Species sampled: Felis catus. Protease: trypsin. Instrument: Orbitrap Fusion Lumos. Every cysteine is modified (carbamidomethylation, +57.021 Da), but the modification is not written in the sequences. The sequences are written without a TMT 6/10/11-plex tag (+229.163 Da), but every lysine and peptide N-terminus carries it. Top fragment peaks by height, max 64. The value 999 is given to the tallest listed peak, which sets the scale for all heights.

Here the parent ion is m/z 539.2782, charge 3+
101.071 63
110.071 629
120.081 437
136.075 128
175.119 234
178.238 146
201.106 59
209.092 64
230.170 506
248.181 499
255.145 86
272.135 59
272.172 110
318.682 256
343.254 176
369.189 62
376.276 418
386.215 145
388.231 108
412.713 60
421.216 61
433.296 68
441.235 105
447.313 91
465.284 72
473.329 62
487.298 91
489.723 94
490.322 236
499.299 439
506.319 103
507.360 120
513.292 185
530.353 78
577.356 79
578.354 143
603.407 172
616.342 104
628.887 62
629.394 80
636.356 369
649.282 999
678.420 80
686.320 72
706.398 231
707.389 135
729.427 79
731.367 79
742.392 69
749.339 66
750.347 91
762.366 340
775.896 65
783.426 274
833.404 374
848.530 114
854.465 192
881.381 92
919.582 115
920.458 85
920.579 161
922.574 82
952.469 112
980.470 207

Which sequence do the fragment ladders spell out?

Precursor neutral mass is 1614.813 Da (m/z 539.2782, charge state 3+).

y series, reading in from the C-terminus, initial value water plus a proton (19.018):
y1 175.119: +156.101 = R
y2 272.172: +97.053 = P
y3 386.215: +114.043 = N
y4 499.299: +113.084 = L/I
y5 636.356: +137.057 = H
y6 783.426: +147.070 = F
y7 854.465: +71.039 = A
Remainder from the last y ion to MH+: 761.36 = a stretch that the mass alone does not identify

b ladder (N-terminus first), start = proton (1.007):
b(n) 649.282: +648.275 = a stretch that the mass alone does not identify
b(n) 762.366: +113.084 = L/I
b(n) 833.404: +71.038 = A
b(n) 980.470: +147.066 = F

These singly charged ions give only part of the sequence: (648.275 Da)LAFHLNPR. L = Leu or Ile.

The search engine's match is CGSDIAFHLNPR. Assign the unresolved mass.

- (tmt)-C(cam)GSD: calculated 648.274, observed 648.275
Its calculated mass is 1614.814 Da, and the precursor gives 1614.813.

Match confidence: near certain, 99%
Peak identities: 110.071 is imm. H; 120.081 is imm. F; 175.119 is y1; 230.170 is intact tag; 255.145 is y2-NH3; 272.172 is y2; 318.682 is y5²⁺; 369.189 is y3-NH3; 386.215 is y3; 499.299 is y4; 636.356 is y5; 649.282 is b4; 762.366 is b5; 783.426 is y6; 833.404 is b6; 854.465 is y7; 980.470 is b7